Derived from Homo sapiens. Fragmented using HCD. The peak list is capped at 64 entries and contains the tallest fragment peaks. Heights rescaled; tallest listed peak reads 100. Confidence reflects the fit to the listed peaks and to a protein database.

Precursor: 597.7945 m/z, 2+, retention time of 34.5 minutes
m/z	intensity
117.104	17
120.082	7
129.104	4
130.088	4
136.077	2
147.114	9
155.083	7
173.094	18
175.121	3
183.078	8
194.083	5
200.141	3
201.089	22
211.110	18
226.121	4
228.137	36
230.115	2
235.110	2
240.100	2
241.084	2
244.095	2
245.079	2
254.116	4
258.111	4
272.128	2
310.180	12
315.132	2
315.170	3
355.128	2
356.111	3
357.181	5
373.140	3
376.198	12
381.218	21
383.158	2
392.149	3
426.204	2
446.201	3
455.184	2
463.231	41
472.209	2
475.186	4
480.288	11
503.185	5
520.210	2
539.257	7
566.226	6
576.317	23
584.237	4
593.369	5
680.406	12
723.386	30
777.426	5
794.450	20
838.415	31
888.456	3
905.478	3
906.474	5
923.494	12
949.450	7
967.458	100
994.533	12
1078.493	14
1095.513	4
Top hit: VQEDFISGGSR
Chance of being right: 0.99
Chemical formula: C50H79N15O19 | Calculated monoisotopic mass: 1193.5677 Da | Error: +5.7 ppm | Matched intensity: 59% | Neutral mass: 1193.574 Da | Order taken from the database: G8-S10
Annotated peaks:
120.082: immonium F
175.121: y1
200.141: a2
211.110: b2-NH3
228.137: b2
230.115: internal-QE-CO
240.100: internal-QE-H2O
245.079: internal-ED
258.111: internal-QE
315.170: internal-ISGG
355.128: internal-QED-H2O
357.181: b3
373.140: internal-QED
376.198: y4
392.149: internal-EDF
446.201: y5-NH3
455.184: b4-NH3
463.231: y5
472.209: b4
520.210: internal-QEDF
539.257: y10-H2O 2+
576.317: y6
723.386: y7
838.415: y8
949.450: y9-H2O
967.458: y9
1078.493: y10-NH3
1095.513: y10